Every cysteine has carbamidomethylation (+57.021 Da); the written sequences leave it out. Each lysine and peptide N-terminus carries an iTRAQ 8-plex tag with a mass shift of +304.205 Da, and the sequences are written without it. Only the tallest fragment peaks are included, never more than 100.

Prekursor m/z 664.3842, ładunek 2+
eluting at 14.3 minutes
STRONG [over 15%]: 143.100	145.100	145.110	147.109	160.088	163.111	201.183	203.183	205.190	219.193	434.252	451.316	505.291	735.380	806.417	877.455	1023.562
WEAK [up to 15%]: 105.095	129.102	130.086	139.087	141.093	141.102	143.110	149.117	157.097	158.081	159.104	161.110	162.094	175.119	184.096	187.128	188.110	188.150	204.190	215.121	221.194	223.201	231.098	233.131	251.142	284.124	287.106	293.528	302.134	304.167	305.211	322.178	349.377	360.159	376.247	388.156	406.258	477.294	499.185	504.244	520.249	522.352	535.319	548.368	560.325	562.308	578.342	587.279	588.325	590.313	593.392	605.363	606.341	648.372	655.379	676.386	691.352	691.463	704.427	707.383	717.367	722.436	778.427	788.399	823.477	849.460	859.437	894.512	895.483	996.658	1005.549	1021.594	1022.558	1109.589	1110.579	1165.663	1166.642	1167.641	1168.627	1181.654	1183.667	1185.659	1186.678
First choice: EATEAAK
Match confidence: 99%
Lower-ranked matches: nothing close
Precursor error: -5.0 ppm
Intensity explained: 36%
Backbone bonds with an ion: 6 of 6
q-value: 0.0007
Measured neutral mass: 1326.754 Da
Matched peaks:
mz,ion
434.252,b1
451.316,y1
735.380,b4
505.291,b2
806.417,b5
877.455,b6
593.392,y3
894.512,y6
522.352,y2
588.325,b3-H2O
305.211,tag ion
606.341,b3
477.294,a2
823.477,y5
406.258,a1
717.367,b4-H2O
778.427,a5
722.436,y4
788.399,b5-H2O
284.124,internal-ATE-H2O
707.383,a4
578.342,a3
704.427,y4-H2O
655.379,precursor-H2O^2
302.134,internal-ATE
859.437,b6-H2O
849.460,a6

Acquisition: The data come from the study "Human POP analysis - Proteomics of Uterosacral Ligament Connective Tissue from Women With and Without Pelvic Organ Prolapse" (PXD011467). The sample originates from Homo sapiens. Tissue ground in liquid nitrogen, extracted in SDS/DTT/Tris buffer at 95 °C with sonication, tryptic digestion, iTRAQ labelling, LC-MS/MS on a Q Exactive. The proteins were cleaved with trypsin. Source instrument: Q Exactive.